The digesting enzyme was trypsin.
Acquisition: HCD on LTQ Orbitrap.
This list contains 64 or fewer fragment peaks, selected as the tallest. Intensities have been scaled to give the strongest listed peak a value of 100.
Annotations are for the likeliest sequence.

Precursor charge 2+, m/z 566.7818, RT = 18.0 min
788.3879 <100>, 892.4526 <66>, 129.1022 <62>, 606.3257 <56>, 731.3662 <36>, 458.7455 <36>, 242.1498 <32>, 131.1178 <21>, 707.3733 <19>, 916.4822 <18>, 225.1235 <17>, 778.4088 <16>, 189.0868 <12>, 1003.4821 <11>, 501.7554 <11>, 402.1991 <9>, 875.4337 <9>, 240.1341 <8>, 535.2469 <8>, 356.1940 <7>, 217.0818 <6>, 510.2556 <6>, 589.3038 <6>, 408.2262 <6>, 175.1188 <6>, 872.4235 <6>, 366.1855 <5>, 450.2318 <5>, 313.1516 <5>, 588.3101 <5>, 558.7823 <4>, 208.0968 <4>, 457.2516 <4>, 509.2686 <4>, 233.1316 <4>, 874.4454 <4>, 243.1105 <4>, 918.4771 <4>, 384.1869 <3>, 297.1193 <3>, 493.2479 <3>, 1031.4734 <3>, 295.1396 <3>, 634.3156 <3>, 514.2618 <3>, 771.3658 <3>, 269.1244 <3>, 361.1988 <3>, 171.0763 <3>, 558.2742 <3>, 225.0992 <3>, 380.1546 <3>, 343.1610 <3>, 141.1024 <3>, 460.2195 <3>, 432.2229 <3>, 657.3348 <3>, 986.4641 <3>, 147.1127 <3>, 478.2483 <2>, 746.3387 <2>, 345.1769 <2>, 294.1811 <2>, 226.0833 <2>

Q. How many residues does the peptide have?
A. It contains 9 residues.

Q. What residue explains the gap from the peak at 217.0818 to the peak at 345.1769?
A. Delta = 128.0951; match: lysine (K) (residue mass 128.0950).

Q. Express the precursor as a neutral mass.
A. The value is 1131.549 Da, the product of (m/z − 1.00728) and 2.

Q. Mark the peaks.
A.
- y1, 175.1188
- a2, 189.0868
- b2, 217.0818
- b3, 345.1769
- y2, 361.1988
- y5^2+, 366.1855
- b4-H2O, 384.1869
- b4, 402.1991
- y7-NH3^2+, 450.2318
- y7^2+, 458.7455
- y8-H2O^2+, 514.2618
- y3, 535.2469
- precursor-NH3^2+, 558.2742
- y4, 634.3156
- y5, 731.3662
- y6-NH3, 771.3658
- y6, 788.3879
- y7, 916.4822

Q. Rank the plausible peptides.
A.
1) SEKGPVC[Propionamide]WR (confidence 90%)

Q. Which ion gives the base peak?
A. The ion y6 accounts for m/z 788.3879: the last 6 residues (GPVCWR), charge 1+.

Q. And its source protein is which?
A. Histone-lysine N-methyltransferase EZH2 (EZH2, Q15910), residues 8 to 16.